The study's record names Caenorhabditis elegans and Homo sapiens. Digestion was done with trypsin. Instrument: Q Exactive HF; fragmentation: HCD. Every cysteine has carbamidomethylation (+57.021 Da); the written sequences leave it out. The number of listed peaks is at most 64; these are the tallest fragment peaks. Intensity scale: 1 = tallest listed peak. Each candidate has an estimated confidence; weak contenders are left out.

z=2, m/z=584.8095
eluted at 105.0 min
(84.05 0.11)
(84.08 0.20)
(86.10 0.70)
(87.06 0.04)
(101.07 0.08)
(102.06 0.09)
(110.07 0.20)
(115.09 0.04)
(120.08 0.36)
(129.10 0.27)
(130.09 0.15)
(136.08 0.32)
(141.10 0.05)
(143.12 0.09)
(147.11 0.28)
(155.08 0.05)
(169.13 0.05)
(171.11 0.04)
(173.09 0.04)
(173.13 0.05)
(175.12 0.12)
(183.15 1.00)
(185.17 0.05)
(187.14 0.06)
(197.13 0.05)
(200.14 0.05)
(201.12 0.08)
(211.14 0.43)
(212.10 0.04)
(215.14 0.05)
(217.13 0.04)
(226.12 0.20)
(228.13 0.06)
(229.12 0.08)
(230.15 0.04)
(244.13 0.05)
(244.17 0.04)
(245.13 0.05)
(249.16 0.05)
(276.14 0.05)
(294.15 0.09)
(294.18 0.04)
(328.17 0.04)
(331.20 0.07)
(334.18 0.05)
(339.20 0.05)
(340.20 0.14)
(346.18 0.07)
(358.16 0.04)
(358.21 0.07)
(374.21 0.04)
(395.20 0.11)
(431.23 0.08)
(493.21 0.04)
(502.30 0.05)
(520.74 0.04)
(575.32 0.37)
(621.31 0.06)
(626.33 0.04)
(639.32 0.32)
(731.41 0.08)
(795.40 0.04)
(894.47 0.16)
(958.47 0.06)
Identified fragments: y1 (147.11) | y2 (294.15) | y3 (395.20) | y5 (639.32) | y7 (795.40) | y8 (958.47) | b2 (211.14) | b3 (374.21) | b4 (431.23) | y1-H2O (129.10) | y1-NH3 (130.09) | y2-CH4SO (230.15) | y2-H2O (276.14) | y3-CH4SO (331.20) | y5-CH4SO (575.32) | y5-H2O (621.31) | y7-CH4SO (731.41) | y8-CH4SO (894.47) | a2 (183.15) | int. VP-CO (169.13) | int. VP (197.13) | int. PF-CO (217.13) | int. PF (245.13) | int. PFT-H2O (328.17) | int. LYG (334.18) | int. PFT (346.18) | int. PFTM(ox) (493.21) | immonium K-NH3 (84.08) | immonium L/I (86.10) | immonium F (120.08) | immonium Y (136.08)
Candidates:
1. PLYGVPFTM(ox)K (prob. 0.99)
Modified residues: oxidation on M9 | Theoretical neutral mass: 1167.5998 Da | Precursor error: +4.0 ppm | Intensity explained: 71% | Bond coverage: 7 of 9 | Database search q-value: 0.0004 | Species: Caenorhabditis elegans | Precursor neutral mass: 1167.604 Da | Stretches of unproven order: P1-L2, P6-F7